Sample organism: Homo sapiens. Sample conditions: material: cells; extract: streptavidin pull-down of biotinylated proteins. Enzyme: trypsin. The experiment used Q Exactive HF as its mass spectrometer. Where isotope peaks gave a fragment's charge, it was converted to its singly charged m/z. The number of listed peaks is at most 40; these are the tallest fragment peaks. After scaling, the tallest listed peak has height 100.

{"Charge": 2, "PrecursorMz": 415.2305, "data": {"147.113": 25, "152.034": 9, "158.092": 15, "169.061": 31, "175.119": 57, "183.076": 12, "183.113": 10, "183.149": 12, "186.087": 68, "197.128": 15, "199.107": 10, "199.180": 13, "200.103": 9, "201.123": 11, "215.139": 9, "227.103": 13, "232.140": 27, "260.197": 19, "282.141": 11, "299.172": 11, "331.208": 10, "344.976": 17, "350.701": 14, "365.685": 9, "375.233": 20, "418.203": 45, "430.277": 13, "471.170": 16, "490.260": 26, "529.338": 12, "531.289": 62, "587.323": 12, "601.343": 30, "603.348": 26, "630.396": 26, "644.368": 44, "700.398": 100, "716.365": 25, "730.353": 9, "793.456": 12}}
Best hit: GQIIGEGR
Match probability: 99%
Next best: none close
Modified residues: none; Precursor error: +1.3 ppm; Explained intensity: 41%; Bonds covered: 5 of 7; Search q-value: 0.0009; From protein: Small ribosomal subunit protein uS5m (MRPS5, P82675); Position in protein: 129-136; Neutral mass: 828.446 Da; Residues the ladder does not order: G1-Q2, G5-E6
Fragment matches:
a2 158.092
b2-NH3 169.061
y1 175.119
b2 186.087
y2 232.140
b3-NH3 282.141
b3 299.172
y4 418.203
y5 531.289
y6 644.368